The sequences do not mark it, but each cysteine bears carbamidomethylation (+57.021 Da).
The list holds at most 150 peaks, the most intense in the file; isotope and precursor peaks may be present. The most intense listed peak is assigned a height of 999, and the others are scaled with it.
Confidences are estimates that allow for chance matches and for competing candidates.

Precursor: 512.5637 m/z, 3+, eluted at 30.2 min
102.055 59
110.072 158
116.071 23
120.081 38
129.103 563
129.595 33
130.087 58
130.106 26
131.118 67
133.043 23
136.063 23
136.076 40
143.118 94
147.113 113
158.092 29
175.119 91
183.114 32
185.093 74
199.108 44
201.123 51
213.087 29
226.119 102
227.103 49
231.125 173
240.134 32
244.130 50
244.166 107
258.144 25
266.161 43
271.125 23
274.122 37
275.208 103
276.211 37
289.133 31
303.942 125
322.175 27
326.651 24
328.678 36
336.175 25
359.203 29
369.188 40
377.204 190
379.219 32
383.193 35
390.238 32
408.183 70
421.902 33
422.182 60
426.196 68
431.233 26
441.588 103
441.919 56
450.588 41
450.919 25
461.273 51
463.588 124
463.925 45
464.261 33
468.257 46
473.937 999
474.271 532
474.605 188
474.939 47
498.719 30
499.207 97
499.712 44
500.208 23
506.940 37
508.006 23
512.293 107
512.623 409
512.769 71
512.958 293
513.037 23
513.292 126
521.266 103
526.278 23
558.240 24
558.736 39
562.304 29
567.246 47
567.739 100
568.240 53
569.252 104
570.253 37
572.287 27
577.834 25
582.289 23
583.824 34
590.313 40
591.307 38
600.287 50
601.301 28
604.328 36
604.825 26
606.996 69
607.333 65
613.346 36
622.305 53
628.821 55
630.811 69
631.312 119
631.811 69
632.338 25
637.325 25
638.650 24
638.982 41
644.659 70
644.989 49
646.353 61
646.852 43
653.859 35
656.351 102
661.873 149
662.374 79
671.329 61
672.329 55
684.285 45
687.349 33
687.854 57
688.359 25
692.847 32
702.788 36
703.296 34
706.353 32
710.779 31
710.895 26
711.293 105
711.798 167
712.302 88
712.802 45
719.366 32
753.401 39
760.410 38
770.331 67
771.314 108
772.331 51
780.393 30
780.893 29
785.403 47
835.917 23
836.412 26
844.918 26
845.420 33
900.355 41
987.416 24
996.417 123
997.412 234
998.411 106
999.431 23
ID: ICKHPESN[Deamidated]FCSR (0.99)
Molecular formula: C63H98N20O21S2 | Explained intensity: 18% | Protein match: Alcohol dehydrogenase 1 (Adh1, P00329) | Position in protein: 103-114 | Precursor neutral mass: 1534.669 Da | Residues whose order the peaks leave open: C10-S11
Identified fragments:
997.412 → y8
711.798 → y11 2+
110.072 → H immonium
771.314 → y6
998.411 → y8 13C
569.252 → y4
521.266 → b4-H2O
567.739 → y9 2+
499.207 → y8 2+
175.119 → y1
712.302 → y11 2+ 13C
422.182 → y3
102.055 → E immonium
568.240 → y9 2+ 13C
684.285 → y5
712.802 → y11 2+ 13C2
499.712 → y8 2+ 13C
900.355 → y7
558.736 → y9-H2O 2+
120.081 → F immonium
274.122 → b2
570.253 → y4 13C
702.788 → y11-H2O 2+
383.193 → b6 2+
703.296 → y11-H2O 2+ 13C
158.092 → y1-NH3
133.043 → C(cam) immonium
500.208 → y8 2+ 13C2

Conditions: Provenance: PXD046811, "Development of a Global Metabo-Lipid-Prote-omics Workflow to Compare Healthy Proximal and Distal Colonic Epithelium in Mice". The specimen is from Mus musculus. The sample: genotype: wild type; health: healthy. Digested with trypsin. The instrument was Q Exactive HF-X, and the fragmentation method was HCD.